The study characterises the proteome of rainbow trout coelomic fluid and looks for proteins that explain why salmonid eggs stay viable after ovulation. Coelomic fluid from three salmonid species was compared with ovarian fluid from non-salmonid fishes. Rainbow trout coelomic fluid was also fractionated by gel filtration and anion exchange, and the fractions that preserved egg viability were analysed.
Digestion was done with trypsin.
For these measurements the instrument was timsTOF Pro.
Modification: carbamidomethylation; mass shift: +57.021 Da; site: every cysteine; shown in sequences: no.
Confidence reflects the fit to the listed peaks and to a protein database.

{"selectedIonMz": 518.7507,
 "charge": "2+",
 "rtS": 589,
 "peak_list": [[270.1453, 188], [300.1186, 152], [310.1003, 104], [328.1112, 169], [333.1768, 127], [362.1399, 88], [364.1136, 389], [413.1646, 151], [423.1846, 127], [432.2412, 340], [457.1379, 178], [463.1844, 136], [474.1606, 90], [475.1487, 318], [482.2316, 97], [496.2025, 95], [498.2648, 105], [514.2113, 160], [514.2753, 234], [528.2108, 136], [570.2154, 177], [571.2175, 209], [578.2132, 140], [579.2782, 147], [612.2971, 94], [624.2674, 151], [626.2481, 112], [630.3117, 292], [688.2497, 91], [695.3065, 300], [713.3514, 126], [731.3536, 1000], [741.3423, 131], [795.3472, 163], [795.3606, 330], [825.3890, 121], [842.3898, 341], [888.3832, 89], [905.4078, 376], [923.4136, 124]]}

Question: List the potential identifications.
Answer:
  LQTDM[Oxidation]VDAK | 99%

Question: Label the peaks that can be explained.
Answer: y3 333.18, y4 432.24, y5 579.28, y6-CH4SO 630.31, y7-CH4SO 731.35, y7 795.36, y8-H2O 905.41, y8 923.41

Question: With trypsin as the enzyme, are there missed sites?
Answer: Zero.

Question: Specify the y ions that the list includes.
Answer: y3, y4, y5, y7 and y8.

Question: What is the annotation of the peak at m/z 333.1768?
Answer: The signal at m/z 333.1768 corresponds to y3, namely the last 3 residues (DAK), charge 1+.

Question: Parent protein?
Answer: Apolipoprotein Eb (A0A8C7SAQ2, Oncorhynchus mykiss), residues 122 to 130; number of other genes with the same peptide: 7.